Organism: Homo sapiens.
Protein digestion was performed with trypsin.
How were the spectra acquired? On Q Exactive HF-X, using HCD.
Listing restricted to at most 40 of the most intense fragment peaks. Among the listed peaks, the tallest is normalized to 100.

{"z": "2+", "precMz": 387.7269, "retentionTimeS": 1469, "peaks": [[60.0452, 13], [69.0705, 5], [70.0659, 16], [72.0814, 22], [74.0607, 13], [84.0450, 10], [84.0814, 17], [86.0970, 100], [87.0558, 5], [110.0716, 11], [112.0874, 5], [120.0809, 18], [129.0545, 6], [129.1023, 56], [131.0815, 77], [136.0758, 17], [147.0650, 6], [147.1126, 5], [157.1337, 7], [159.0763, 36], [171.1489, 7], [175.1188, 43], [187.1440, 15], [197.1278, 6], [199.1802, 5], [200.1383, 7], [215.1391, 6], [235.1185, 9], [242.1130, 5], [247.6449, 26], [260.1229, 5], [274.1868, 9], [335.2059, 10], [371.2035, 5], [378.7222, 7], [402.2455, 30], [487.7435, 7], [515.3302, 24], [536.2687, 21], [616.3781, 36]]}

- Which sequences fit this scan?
  SATLQVR
ID confidence: confident

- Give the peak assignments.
  60.0452 = a1 | 72.0814 = immonium V | 74.0607 = immonium T | 84.0450 = immonium Q-NH3 | 86.0970 = immonium L/I | 112.0874 = immonium R-NH3 | 131.0815 = a2 | 159.0763 = b2 | 175.1188 = y1 | 187.1440 = TL-CO internal | 197.1278 = TL-H2O internal | 215.1391 = TL internal | 242.1130 = b3-H2O | 260.1229 = b3 | 274.1868 = y2 | 335.2059 = y6-H2O 2+ | 378.7222 = parent-H2O 2+ | 402.2455 = y3 | 515.3302 = y4 | 616.3781 = y5

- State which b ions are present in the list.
  b2 and b3.

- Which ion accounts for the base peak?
  At m/z 86.0970: immonium L/I, corresponding to the immonium ion of leucine or isoleucine.

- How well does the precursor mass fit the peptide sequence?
  Computed m/z 387.7271, giving -0.4 ppm error.